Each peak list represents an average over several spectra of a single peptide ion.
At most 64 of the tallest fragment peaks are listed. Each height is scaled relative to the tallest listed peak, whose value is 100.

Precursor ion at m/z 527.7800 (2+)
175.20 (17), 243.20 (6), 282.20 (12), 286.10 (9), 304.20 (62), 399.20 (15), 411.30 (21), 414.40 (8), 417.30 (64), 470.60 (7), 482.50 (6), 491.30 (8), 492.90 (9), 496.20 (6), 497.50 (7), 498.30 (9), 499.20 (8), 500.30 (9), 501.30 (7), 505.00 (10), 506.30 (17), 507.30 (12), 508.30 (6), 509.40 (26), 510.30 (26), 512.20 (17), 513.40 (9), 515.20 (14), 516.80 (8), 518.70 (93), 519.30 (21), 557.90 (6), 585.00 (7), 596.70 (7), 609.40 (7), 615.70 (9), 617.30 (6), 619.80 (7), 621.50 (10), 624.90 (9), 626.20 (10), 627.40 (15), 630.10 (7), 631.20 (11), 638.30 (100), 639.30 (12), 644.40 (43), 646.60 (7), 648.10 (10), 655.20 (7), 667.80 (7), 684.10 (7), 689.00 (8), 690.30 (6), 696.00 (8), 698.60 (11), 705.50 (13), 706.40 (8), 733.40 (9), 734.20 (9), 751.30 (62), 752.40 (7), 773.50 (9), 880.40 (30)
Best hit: Q(-17.03)GIENLLER [99%]
Mods: cyclisation to pyroglutamate on Q1 | Formula: C45H75N13O16 | Calculated mass: 1053.5455 Da | Share of listed intensity explained: 54% | Bond coverage: 5 of 8 | From protein: Protein transport protein sec24 (sec24, Q9UUI5) | Protein positions: 420-428 | Taxon: Schizosaccharomyces pombe | Order taken from the database: Q1-I3, N5-L6
Fragment annotation:
m/z 175.20: y1
m/z 304.20: y2
m/z 417.30: y3
m/z 644.40: y5
m/z 773.50: y6
m/z 282.20: b3
m/z 411.30: b4
m/z 638.30: b6
m/z 751.30: b7
m/z 880.40: b8
m/z 627.40: y5-NH3
m/z 733.40: b7-H2O
m/z 518.70: p-H2O 2+
m/z 639.30: b6 iso1
m/z 752.40: b7 iso1

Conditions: In terms of species, the sample is from Schizosaccharomyces pombe. Fragmentation was done with CID. Fragments were measured at unit resolution, so match them within 0.5 m/z.